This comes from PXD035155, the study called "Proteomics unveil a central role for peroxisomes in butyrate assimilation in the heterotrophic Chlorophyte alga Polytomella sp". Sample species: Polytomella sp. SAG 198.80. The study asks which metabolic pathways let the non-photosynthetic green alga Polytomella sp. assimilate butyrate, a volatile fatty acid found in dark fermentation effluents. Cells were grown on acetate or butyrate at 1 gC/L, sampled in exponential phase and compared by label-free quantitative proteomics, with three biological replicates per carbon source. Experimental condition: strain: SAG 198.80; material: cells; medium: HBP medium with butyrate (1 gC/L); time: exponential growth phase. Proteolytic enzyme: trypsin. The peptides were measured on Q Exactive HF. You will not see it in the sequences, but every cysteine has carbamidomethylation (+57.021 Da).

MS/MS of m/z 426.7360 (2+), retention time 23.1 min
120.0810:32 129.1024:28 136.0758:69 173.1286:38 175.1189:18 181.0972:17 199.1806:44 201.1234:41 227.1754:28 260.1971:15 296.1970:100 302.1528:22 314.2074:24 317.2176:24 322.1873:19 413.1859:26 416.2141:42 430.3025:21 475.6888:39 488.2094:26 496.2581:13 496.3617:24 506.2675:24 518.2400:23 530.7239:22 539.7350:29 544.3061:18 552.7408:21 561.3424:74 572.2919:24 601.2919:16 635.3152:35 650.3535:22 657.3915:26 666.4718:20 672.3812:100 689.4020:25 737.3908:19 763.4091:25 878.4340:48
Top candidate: YQMLGLK (99%)
Modified residues: none; Molecular formula: C39H65N9O10S; Precursor error: -0.1 ppm; Matched intensity: 31%; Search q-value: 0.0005; Measured neutral mass: 851.457 Da
Fragment matches: 672.3812 is y6-NH3; 561.3424 is y5; 136.0758 is imm. Y; 129.1024 is y1-H2O; 689.4020 is y6; 317.2176 is y3; 518.2400 is b4-H2O; 302.1528 is internal MLG; 430.3025 is y4; 260.1971 is y2